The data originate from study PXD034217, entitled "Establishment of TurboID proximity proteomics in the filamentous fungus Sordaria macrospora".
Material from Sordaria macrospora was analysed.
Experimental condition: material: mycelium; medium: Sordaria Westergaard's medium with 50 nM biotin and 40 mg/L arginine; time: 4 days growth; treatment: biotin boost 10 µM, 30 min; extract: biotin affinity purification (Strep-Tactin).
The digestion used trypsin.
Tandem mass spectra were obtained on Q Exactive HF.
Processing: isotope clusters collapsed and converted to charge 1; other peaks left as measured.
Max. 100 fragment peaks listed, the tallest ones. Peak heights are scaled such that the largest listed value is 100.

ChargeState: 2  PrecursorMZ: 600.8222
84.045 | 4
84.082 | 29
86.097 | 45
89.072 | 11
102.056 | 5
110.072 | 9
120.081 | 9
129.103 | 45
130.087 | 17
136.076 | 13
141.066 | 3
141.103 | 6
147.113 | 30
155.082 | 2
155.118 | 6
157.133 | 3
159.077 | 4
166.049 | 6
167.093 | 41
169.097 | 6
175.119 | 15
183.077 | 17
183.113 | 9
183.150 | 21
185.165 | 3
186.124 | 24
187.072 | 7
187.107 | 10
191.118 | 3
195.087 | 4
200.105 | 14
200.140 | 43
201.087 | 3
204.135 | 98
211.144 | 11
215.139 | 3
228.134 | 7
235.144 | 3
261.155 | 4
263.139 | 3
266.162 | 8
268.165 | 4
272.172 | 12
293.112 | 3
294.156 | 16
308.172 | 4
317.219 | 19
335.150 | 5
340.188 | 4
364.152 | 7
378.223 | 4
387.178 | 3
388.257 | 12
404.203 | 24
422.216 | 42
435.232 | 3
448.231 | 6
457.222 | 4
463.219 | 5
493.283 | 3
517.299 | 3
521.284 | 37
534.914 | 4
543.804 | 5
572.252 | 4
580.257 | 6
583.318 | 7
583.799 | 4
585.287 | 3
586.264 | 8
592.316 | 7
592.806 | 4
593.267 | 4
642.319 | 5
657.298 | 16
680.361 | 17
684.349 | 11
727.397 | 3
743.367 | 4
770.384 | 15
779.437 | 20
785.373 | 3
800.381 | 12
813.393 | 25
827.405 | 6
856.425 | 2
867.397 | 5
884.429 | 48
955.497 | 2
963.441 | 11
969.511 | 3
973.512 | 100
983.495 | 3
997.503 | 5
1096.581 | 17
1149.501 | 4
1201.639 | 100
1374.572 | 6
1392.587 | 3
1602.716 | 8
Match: NIH(+57.02)VYEAIGK
Confidence: 0.90
Formula: C54H85N15O16
Error: -0.0 ppm
Matched intensity: 63%
Bonds covered: 9 of 9
Protein: Biotin carboxylase (SMACR_09567, A0A8S8ZG96)
Taxon: Sordaria macrospora
Explained peaks:
- y8+, 973.512
- y2+, 204.135
- b7+, 884.429
- y1-H2O+, 129.103
- imm(L/I), 86.097
- a2+, 200.140
- b3+, 422.216
- b4+, 521.284
- y1+, 147.113
- imm(K-NH3), 84.082
- b6+, 813.393
- y2-H2O+, 186.124
- b3-H2O+, 404.203
- y7+, 779.437
- y3+, 317.219
- y1-NH3+, 130.087
- y6+, 680.361
- int(EA-H2O), 183.077
- int(H(+57.02)V), 294.156
- imm(Y), 136.076
- y4+, 388.257
- b5+, 684.349
- y2-NH3+, 187.107
- imm(H), 110.072
- int(H(+57.02)VYE), 586.264
- int(H(+57.02)V-CO), 266.162
- int(YEA), 364.152
- p-NH3++, 592.316
- b2+, 228.134
- y9++, 543.804
- imm(E), 102.056
- b7-NH3+, 867.397
- int(VYEA), 463.219
- int(IH(+57.02)), 308.172
- imm(E-H2O), 84.045
- int(H(+57.02)VY), 457.222
- y5+, 517.299
- int(EA), 201.087
- int(VY), 263.139
- int(YE), 293.112
- int(VY-CO), 235.144
- y8-H2O+, 955.497